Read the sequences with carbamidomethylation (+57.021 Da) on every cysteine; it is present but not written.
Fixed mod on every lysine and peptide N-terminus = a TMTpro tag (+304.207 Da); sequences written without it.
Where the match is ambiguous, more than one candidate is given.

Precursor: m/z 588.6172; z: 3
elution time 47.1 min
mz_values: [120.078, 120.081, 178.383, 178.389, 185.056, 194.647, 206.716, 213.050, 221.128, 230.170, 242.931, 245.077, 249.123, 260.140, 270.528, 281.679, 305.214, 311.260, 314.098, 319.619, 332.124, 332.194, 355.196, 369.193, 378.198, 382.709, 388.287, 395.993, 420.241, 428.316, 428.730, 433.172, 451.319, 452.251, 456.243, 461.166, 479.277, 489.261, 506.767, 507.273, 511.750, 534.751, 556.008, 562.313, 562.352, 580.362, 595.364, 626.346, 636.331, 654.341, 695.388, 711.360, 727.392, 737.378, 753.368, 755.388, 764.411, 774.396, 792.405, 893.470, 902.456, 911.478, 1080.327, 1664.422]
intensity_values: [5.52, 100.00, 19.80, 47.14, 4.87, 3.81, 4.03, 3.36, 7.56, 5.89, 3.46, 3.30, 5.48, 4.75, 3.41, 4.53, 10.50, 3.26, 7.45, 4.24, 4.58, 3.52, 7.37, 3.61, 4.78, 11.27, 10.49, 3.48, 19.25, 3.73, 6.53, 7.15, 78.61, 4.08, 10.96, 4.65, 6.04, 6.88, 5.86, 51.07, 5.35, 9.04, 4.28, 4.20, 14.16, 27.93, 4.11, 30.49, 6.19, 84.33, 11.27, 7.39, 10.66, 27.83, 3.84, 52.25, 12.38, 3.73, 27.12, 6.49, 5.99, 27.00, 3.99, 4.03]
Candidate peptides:
1. DSFTFS[Phospho]DEK	0.99
Mods: phosphorylation on S6; Monoisotopic mass: 1762.8312 Da; Precursor mass error: -0.8 ppm; Explained intensity: 70%; Bonds covered: 8 of 8; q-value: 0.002; Protein match: Regulator of cell cycle RGCC (Rgcc, Q9DBX1); Location: 86-94; Species: Mus musculus; Neutral mass: 1762.830 Da; Termini: one end was not made by the enzyme; Residues the ladder does not order: none
Assignments:
m/z 120.08: immonium F
m/z 221.13: int(FT-CO)
m/z 245.08: int(DE)
m/z 249.12: int(FT)
m/z 281.68: y(2)-H2O(2+)
m/z 305.21: intact tag
m/z 382.71: y(4)-H3PO4(2+)
m/z 420.24: b(1)
m/z 451.32: y(1)
m/z 456.24: y(5)-H3PO4(2+)
m/z 479.28: a(2)
m/z 489.26: b(2)-H2O
m/z 506.77: y(6)-H3PO4(2+)
m/z 507.27: b(2)
m/z 562.35: y(2)-H2O
m/z 580.36: y(2)
m/z 626.35: a(3)
m/z 636.33: b(3)-H2O
m/z 654.34: b(3)
m/z 695.39: y(3)
m/z 727.39: a(4)
m/z 737.38: b(4)-H2O
m/z 755.39: b(4)
m/z 764.41: y(4)-H3PO4
m/z 902.46: b(5)
m/z 911.48: y(5)-H3PO4

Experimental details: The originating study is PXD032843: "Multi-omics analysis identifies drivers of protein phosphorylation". Taxon: Mus musculus. The study asks which genetic factors drive protein phosphorylation across genetically diverse mice. Heart, kidney and liver from one male and one female mouse of each of 58 Collaborative Cross strains were profiled for proteins, phosphopeptides and transcripts. Phosphorylation QTL were mapped and mediation analysis identified kinases and other regulators. Each run is a TMT multiplex of many mice. Conditions of this sample: strain: Collaborative Cross strains (mixed in multiplex); material: kidney; treatment: fasted 6 hours; extract: Fe-NTA phosphopeptide enrichment; multiplexed samples: male and female mice of 58 Collaborative Cross strains plus pooled reference. The proteins were cleaved with Lys-C. How were the ions fragmented? By HCD.